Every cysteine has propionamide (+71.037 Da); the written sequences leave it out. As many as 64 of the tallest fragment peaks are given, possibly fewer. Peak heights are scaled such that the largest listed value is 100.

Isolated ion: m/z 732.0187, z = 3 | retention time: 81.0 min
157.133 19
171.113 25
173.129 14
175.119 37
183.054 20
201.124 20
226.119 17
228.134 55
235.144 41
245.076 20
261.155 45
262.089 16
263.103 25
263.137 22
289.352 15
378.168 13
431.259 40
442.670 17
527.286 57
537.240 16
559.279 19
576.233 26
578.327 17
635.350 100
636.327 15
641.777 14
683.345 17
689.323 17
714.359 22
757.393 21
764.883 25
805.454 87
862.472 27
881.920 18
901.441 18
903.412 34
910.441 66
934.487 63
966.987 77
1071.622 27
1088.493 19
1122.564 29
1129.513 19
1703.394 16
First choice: GIGMGNLGPAGM(+15.99)GMEGIGFGINK (tentative, 50%) or GIGM(+15.99)GNLGPAGMGMEGIGFGINK (doubtful, 35%)
These differ only in where the modification sits.
Fragment matches (best match): 171.113 (b2), 226.119 (internal GPA), 228.134 (b3), 261.155 (y2), 431.259 (y4), 578.327 (y5), 635.350 (y6), 805.454 (y8), 934.487 (y9), 1122.564 (y11), 1129.513 (b13)

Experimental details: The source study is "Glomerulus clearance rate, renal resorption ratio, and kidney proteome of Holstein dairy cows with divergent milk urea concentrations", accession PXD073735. Species sampled: Bos taurus. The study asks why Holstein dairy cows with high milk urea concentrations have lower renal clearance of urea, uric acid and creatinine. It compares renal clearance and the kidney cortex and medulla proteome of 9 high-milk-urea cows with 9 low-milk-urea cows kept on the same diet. Experimental condition: strain: German Holstein; material: kidney cortex and medulla; medium: total mixed ration, 15% crude protein. Proteins were digested with trypsin. The instrument used was Q Exactive HF.